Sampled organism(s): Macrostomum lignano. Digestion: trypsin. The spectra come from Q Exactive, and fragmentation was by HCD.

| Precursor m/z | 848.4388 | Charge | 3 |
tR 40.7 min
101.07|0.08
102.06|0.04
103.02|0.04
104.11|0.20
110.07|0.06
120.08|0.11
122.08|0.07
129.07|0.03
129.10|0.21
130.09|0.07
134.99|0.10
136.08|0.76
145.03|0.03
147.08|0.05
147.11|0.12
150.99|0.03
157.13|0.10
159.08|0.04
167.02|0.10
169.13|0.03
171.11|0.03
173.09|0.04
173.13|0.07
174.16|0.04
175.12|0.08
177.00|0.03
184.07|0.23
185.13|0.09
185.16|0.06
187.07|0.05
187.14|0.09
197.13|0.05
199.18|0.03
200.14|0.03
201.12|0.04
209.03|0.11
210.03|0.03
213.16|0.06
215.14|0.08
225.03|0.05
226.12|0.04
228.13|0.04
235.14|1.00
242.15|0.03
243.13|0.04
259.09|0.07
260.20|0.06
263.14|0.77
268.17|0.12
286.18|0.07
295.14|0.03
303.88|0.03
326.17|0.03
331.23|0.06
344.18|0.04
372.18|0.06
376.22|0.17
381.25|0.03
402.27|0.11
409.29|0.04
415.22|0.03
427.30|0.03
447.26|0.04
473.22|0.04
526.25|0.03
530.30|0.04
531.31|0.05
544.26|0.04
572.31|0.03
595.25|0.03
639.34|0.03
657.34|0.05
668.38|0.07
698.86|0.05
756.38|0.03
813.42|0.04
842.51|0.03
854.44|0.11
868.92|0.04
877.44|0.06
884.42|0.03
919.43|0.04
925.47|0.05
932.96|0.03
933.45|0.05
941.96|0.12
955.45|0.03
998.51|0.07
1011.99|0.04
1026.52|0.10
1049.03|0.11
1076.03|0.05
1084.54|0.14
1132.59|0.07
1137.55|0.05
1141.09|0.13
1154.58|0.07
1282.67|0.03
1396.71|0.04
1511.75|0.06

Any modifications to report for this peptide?
Nope.

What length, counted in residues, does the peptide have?
Residues: 23.

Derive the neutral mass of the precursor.
2542.295 Da, where the mass equals 3 times (m/z − 1.00728).

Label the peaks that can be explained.
147.11	y1 +K
260.20	y2 +I
331.23	y3 +A
402.27	y4 +A
531.31	y5 +E
668.38	y6 +H
854.44	y8 +GE
925.47	y9 +A
1026.52	y10 +T
1154.58	y11 +Q
1282.67	y12 +K
1396.71	y13 +N
698.86	y13^2
1511.75	y14 +D
756.38	y14^2
877.44	y16^2 +EI
941.96	y17^2 +E
998.51	y18^2 +L
1049.03	y19^2 +T
1084.54	y20^2 +A
1141.09	y21^2 +I
263.14	b2 +YV
376.22	b3 +I
447.26	b4 +A
129.10	y1-18
130.09	y1-17
1137.55	y11-17
868.92	y16-17^2
932.96	y17-18^2
933.45	y17-17^2
1076.03	y20-17^2
1132.59	y21-17^2
530.30	b5-18
235.14	a2
129.07	internal-AG
157.13	internal-IA-28
159.08	internal-GE-28
173.09	internal-AT
185.13	internal-IA
185.16	internal-VI-28
187.07	internal-GE
187.14	internal-TL-28
197.13	internal-TL-18
213.16	internal-VI
215.14	internal-TL
243.13	internal-LE
259.09	internal-EE
268.17	internal-IAT-18
286.18	internal-IAT
326.17	internal-TLE-18
344.18	internal-TLE
372.18	internal-LEE
415.22	internal-ATLE
473.22	internal-TLEE
101.07	imm(Q)
102.06	imm(E)
110.07	imm(H)
136.08	imm(Y)

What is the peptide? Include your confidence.
- YVIATLEEIDNKQTAGEHEAAIK, 99%

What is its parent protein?
Outer dynein arm-docking complex subunit 4 (BOX15_Mlig006729g1, A0A267FH50), residues 277 to 299; number of other genes with the same peptide: 4.